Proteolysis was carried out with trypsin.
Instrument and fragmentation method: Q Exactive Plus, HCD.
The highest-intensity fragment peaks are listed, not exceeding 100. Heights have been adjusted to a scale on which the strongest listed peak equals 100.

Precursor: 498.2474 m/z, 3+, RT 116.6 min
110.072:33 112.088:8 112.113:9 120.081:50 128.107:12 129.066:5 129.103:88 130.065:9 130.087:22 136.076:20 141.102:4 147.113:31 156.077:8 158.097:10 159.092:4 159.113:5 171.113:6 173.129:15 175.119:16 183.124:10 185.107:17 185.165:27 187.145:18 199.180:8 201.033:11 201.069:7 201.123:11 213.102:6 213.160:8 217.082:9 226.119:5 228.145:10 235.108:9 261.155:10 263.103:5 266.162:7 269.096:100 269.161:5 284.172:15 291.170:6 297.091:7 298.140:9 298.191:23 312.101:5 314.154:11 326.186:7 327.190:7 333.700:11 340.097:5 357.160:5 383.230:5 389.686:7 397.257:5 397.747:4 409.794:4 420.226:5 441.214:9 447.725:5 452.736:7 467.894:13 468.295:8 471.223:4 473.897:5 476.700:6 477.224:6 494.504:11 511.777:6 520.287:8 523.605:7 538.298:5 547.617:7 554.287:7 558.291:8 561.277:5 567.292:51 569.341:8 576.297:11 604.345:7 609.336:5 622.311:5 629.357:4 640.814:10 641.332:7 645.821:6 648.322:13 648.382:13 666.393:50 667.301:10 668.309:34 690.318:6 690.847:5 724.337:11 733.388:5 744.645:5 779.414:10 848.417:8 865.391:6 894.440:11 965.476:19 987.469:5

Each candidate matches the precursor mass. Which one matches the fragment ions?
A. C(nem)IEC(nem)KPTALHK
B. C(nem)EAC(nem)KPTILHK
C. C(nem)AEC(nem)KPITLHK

Final answer: A, C(nem)IEC(nem)KPTALHK.

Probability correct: 99%
Peaks accounted for: 129.103 [y1-H2O]; 567.292 [y9-H2O^2]; 666.393 [y6]; 110.072 [imm(H)]; 147.113 [y1]; 130.087 [y1-NH3]; 284.172 [y2]; 648.382 [y6-H2O]; 333.700 [y6^2]; 576.297 [y9^2]; 314.154 [a2]; 520.287 [internal-PTALH]; 569.341 [y5]; 468.295 [y4]; 266.162 [y2-H2O]; 201.069 [a1]; 511.777 [y8^2]; 383.230 [internal-PTAL]; 397.257 [y3]; 397.747 [y7^2]